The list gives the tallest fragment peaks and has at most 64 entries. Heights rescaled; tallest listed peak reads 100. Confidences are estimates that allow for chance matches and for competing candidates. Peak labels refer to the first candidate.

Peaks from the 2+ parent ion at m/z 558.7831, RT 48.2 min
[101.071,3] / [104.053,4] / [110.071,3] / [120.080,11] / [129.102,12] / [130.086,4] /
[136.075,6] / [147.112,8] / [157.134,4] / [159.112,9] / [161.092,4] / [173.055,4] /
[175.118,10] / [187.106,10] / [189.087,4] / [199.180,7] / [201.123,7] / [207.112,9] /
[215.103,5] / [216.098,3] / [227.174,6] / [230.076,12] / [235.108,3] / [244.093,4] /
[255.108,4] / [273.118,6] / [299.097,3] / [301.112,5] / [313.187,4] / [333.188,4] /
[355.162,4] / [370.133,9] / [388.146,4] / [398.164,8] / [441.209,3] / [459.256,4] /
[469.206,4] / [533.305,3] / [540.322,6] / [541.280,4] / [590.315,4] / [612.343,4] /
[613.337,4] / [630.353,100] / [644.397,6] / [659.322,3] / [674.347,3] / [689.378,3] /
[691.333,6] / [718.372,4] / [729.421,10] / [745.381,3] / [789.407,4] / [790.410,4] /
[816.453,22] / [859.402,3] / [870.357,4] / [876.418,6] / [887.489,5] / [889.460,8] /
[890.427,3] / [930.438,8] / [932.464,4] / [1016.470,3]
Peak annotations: 175.118: y1 +R | 674.347: y6 | 745.381: y7 +A | 355.162: b4-NH3
Ranking:
1. LGNSAEDLAAR	0.90
Chemical formula: C45H77N15O18 | Theoretical neutral mass: 1115.5571 Da | Precursor mass error: -4.9 ppm | Share of listed intensity explained: 4% | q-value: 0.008 | Source protein: Putative beta-barrel assembly-enhancing protease (VC_2164, Q9KQ40) | Position in protein: 422-432 | Taxon: Vibrio cholerae | Measured neutral mass: 1115.552 Da

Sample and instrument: The biological source of the sample is Vibrio cholerae O1 biovar El Tor str. N16961. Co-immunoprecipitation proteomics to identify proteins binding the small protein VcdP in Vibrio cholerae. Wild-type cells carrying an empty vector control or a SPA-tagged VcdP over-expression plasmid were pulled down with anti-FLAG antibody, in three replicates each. Digestion of the proteins employed trypsin. For these measurements the instrument was Q Exactive Plus and fragmentation was done by HCD.